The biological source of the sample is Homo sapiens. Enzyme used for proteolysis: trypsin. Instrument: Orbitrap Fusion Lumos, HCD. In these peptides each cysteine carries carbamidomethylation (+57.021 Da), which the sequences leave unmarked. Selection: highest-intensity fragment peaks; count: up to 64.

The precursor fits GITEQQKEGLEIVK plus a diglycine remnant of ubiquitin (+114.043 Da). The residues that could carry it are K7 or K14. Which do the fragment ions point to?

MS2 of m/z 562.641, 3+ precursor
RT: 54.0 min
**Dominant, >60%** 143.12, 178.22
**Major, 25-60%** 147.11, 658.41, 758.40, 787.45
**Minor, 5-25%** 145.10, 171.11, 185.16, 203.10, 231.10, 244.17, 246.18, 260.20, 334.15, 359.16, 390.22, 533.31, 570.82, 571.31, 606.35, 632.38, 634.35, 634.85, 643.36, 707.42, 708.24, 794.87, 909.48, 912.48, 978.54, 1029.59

The location is K7: GITEQQK[GG]EGLEIVK. ion(s): y1 at 147.11, y6 at 658.41 and y7 at 787.45 | fits: K7 | does not fit: K14.

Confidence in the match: 99%
Peak assignments: a2 (143.12), y1 (147.11), b2 (171.11), internal TE-CO (203.10), internal TE (231.10), a3 (244.17), y2 (246.18), internal TEQ (359.16), y10-H2O^2 (634.35), y10-H2O^2 M+1 (634.85), y10^2 (643.36), y6 (658.41), y12^2 (758.40), y7 (787.45), y8 (1029.59)